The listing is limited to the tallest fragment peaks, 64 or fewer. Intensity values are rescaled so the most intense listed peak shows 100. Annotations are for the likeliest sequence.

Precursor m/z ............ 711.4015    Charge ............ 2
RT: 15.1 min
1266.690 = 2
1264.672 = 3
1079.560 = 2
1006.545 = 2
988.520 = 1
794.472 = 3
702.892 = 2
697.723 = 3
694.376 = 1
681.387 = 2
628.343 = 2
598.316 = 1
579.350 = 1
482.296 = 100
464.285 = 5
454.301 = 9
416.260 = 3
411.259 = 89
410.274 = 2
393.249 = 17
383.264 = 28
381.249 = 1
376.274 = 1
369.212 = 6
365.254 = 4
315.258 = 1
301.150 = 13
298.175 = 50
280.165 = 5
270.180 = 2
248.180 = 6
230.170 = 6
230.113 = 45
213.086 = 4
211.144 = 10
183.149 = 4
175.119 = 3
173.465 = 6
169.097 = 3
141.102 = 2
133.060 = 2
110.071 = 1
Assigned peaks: 110.071: Imm-H | 175.119: y_1 | 230.170: cleaved tag | 315.258: a_1 | 416.260: y_3 | 628.343: y_5 | 681.387: b_4 | 702.892: p-NH3²⁺ | 794.472: b_5 | 1006.545: b_7 | 1079.560: y_9
Interpretation: (tmt)-INSHLPDQIR
Reliability: fairly confident
Other contenders: none found
Modified residues: a TMT 6/10/11-plex tag on the N-terminus
Explained intensity: 6%
Cleavages seen: 5 of 9
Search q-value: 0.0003
From protein: tRNA pseudouridine synthase 1 (CTHT_0021520, G0S3J9)
Taxon: Chaetomium thermophilum
Precursor neutral mass: 1420.788 Da

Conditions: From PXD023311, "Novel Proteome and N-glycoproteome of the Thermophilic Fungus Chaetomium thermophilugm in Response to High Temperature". In terms of species, the sample is from Thermochaetoides thermophila. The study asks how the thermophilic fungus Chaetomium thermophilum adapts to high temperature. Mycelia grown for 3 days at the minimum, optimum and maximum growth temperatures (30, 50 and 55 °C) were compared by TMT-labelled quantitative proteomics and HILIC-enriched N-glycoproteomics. Recorded for this sample: strain: CGMCC 3.17990; material: mycelium; medium: CCM medium; time: 3 days growth; temperature: 30, 50 and 55 °C mixed in one TMT set; fraction: 7. Proteins were digested with trypsin. Setup: Q Exactive Plus, HCD.